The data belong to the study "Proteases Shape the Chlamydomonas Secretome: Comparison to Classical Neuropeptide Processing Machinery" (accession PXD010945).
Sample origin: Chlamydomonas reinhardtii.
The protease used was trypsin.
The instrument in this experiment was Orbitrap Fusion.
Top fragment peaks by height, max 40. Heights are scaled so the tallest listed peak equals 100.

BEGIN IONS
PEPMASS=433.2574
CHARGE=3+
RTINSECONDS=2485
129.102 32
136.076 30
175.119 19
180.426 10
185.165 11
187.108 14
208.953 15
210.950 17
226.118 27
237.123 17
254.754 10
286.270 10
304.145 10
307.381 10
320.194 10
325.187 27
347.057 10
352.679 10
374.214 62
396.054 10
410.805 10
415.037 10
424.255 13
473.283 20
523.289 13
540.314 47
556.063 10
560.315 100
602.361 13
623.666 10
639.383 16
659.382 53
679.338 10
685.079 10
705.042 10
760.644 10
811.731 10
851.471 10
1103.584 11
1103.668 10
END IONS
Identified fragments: 560.315: y5 | 374.214: y3 | 659.382: y6 | 540.314: b5 | 325.187: int(PQV) | 226.118: int(PQ) | 473.283: y4 | 175.119: y1 | 639.383: b6 | 187.108: int(VS) | 523.289: b5-NH3 | 424.255: int(PQVV) | 320.194: b6++
Top candidate: SKPQVVVSVAQR
ID confidence: 0.99
PTMs: none
Formula: C56H100N18O17
Theoretical neutral mass: 1296.7514 Da
Error: -0.8 ppm
Matched intensity: 56%
Cleavages seen: 6 of 11
From protein: SUI1 domain-containing protein (CHLRE_07g353550v5, A0A2K3DLH8)
Precursor neutral mass: 1296.750 Da